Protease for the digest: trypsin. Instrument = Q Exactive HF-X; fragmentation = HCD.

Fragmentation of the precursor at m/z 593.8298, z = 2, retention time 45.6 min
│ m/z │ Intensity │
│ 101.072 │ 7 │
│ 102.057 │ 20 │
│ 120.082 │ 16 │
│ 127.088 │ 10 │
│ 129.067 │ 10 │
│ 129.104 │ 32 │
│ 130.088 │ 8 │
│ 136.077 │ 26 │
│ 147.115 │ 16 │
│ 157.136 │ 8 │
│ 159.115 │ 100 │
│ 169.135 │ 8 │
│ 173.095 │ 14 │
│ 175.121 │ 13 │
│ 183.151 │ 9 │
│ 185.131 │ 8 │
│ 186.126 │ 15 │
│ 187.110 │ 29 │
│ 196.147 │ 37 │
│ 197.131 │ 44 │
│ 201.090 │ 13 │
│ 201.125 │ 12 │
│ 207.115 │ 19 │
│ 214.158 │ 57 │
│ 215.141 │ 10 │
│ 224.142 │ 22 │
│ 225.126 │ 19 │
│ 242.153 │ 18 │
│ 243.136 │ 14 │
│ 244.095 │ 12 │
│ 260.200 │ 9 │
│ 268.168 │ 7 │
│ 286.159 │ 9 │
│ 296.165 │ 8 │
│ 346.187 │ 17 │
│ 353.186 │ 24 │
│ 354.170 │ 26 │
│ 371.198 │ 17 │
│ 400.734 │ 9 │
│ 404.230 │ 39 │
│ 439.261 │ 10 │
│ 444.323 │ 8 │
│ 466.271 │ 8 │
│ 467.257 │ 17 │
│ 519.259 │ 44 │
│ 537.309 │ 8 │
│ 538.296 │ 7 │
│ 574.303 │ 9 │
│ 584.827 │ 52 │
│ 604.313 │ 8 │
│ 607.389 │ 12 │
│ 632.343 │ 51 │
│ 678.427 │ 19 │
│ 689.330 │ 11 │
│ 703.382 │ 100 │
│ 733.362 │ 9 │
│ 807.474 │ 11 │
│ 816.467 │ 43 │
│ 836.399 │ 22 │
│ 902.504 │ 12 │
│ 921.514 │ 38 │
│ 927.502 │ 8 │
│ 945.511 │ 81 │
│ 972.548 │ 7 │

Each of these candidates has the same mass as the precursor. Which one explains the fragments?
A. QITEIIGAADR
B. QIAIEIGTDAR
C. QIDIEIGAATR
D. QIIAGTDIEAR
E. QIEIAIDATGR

The answer is E, QIEIAIDATGR.

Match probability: 90%
Assignments:
- y7+, 703.382
- y9+, 945.511
- a2+, 214.158
- p-H2O++, 584.827
- y6+, 632.343
- y5+, 519.259
- y8+, 816.467
- y4+, 404.230
- b3-NH3+, 354.170
- b3-H2O+, 353.186
- b2-H2O+, 224.142
- Imm-E, 102.057
- b2-NH3+, 225.126
- b2+, 242.153
- b3+, 371.198
- b4-NH3+, 467.257
- int(AT), 173.095
- int(IE), 243.136
- y1+, 175.121
- int(IE-CO), 215.141
- b4-H2O+, 466.271
- y9-H2O+, 927.502
- int(IA-CO), 157.136
- int(IA), 185.131
- b5-H2O+, 537.309
- b5-NH3+, 538.296
- a1+, 101.072
Probable co-eluting peptide: EAIEEAATKFDIDGNR [z=3] - b2+ 201.090, y3+ 346.187, y5+ 574.303, y6+ 689.330, y7+ 836.399